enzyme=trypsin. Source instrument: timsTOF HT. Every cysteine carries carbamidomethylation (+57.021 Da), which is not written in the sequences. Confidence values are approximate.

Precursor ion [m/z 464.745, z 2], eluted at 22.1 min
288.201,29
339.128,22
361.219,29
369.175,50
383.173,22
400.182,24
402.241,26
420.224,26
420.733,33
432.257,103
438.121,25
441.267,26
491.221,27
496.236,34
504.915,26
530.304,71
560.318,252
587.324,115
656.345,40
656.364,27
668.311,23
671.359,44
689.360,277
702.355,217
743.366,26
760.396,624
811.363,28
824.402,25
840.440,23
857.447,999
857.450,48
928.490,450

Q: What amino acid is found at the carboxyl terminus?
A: That is arginine (R).

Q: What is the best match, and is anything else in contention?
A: APAEQASVR
Assignment confidence: almost certain, 99%
Close rivals: -

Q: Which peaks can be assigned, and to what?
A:
* 857.447 = y8
* 760.396 = y7
* 928.490 = precursor
* 689.360 = y6
* 560.318 = y5
* 432.257 = y4
* 369.175 = b4
* 361.219 = y3
* 420.224 = y8-H2O(2+)
* 743.366 = y7-NH3
* 400.182 = AEQA internal

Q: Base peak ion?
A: The ion y8 gives the peak at m/z 857.447; it corresponds to the last 8 residues (PAEQASVR), charge 1+.

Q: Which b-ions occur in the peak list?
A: b4.

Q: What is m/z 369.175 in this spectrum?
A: The peak at m/z 369.175 is b4: the first 4 residues (APAE), charge 1+.